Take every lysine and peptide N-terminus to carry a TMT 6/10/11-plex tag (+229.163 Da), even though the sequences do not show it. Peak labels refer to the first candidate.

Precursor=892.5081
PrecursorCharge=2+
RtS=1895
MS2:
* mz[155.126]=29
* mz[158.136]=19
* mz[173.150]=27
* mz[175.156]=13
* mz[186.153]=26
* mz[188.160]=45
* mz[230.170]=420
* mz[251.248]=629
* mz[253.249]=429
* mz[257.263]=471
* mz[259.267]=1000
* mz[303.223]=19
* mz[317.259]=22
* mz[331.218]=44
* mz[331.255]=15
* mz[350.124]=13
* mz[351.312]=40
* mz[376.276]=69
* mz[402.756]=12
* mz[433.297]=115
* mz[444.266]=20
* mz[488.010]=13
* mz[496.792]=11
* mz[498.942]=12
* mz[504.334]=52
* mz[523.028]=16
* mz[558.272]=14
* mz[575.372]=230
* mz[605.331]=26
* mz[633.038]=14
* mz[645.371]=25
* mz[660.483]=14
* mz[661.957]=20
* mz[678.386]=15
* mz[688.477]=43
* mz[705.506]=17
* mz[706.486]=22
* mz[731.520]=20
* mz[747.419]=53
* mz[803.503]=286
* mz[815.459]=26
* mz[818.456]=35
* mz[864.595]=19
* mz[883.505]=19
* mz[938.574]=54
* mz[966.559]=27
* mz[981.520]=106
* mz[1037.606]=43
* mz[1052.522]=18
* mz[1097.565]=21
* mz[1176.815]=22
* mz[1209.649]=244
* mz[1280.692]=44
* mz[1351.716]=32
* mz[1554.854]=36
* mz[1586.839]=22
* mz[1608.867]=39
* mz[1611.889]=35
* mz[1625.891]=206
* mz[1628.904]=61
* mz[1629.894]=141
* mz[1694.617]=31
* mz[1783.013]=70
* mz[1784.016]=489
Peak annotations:
230.170  whole tag
303.223  a1
331.218  b1
376.276  y1
433.297  y2
504.334  y3
575.372  y4
605.331  b7++
660.483  a2
688.477  b2
747.419  y6
803.503  b3
818.456  y7
883.505  precursor-H2O++
938.574  a4
966.559  b4
981.520  y8
1037.606  b5
1209.649  b7
1280.692  b8
1351.716  b9
1784.016  precursor
Best hit: TKDYAGDAAGK
Estimated probability: 0.90
Formula: C70[13C]12H133N16[15N]3O24
Precursor mass error: -3.8 ppm
Intensity explained: 40%
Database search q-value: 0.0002
Protein: Uncharacterized protein (KIW84_040763, A0A9D5AKI1)
Location: 231-241
Observed mass: 1783.002 Da

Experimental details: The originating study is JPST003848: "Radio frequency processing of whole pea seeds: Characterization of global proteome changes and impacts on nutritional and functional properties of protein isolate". Source organism: Lathyrus oleraceus subsp. oleraceus. Sample details: material: seed protein isolate. Enzymatic digestion was performed using trypsin. Acquired on Q Exactive.